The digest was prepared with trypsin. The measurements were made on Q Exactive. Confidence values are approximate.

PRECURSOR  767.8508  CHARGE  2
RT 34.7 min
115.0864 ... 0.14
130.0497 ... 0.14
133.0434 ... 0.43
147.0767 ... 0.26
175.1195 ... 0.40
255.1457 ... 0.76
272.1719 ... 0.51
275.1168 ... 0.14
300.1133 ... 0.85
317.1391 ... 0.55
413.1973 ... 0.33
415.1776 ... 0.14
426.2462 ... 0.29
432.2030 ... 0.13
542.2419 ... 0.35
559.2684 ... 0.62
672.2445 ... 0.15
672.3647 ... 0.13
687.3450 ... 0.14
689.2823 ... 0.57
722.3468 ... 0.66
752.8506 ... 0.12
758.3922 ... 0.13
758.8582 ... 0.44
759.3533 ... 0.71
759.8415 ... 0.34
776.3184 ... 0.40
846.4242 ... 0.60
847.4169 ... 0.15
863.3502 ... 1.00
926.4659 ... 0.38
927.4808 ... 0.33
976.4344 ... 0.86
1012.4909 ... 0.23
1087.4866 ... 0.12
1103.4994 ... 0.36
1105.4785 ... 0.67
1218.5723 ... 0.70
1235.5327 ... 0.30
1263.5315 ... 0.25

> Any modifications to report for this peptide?
Yes, report carbamidomethylation on C1, carbamidomethylation on C9 and carbamidomethylation on C10.

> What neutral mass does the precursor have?
Multiplying (m/z − 1.00728) by 2 gives a neutral mass of 1533.687 Da.

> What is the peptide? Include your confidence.
C(cam)RIEISSPC(cam)C(cam)PR - very strong, 99%

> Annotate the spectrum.
ion	m/z
y7	863.35
y8	976.43
b2-NH3	300.11
y2-NH3	255.15
y10	1218.57
y9	1105.48
b4	559.27
y5	689.28
b2	317.14
y2	272.17
a1	133.04
y6	776.32
y1	175.12
b9	1103.50
b4-NH3	542.24
b3-NH3	413.20
a10	1235.53
b10	1263.53
y3-NH3	415.18
y3	432.20

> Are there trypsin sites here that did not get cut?
It contains 1, located after R2.

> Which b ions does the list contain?
b2, b4, b9 and b10.

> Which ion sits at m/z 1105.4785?
m/z 1105.4785 represents y9, namely the last 9 residues (EISSPCCPR), charge 1+.